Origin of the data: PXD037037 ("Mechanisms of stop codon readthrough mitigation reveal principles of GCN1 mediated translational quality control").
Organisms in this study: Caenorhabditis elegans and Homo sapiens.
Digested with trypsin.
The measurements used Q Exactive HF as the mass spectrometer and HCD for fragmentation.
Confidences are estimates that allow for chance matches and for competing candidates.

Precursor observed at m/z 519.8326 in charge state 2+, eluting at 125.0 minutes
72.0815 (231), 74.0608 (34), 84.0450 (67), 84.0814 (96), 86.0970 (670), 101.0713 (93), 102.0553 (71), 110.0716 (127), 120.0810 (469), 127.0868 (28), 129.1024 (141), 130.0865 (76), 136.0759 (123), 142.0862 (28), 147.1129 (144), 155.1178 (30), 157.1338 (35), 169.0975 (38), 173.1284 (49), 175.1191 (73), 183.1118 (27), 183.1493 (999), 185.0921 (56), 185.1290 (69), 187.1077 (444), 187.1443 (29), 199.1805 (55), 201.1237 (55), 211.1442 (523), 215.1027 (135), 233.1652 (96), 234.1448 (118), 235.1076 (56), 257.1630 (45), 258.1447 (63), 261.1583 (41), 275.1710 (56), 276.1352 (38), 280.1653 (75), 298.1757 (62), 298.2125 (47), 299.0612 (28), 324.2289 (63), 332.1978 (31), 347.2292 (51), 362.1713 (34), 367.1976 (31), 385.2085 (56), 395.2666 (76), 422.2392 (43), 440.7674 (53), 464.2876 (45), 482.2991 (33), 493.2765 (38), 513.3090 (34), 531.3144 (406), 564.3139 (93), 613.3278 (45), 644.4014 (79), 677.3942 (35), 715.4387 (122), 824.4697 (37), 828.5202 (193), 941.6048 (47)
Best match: PIIALPSISK (confidence 99%)
Chemical formula: C49H87N11O13 | Mass error: +2.1 ppm | Matched intensity: 59% | Backbone bonds with an ion: 8 of 9 | Protein: Acetyl-CoA hydrolase (acer-1, Q18599) | Species: Caenorhabditis elegans
Annotated peaks: 84.0814 [immonium K-17]; 86.0970 [immonium L/I]; 129.1024 [y1-18]; 130.0865 [y1-17]; 147.1129 [y1]; 157.1338 [int. IA-28]; 173.1284 [int. SI-28]; 183.1118 [int. SI-18]; 183.1493 [a2]; 185.0921 [int. PS]; 185.1290 [int. IA]; 201.1237 [int. SI]; 211.1442 [b2]; 234.1448 [y2]; 280.1653 [int. LPS-18]; 298.1757 [int. LPS]; 298.2125 [int. IIA]; 324.2289 [b3]; 347.2292 [y3]; 385.2085 [int. PSIS]; 395.2666 [b4]; 513.3090 [y5-18]; 531.3144 [y5]; 644.4014 [y6]; 715.4387 [y7]; 828.5202 [y8]; 941.6048 [y9]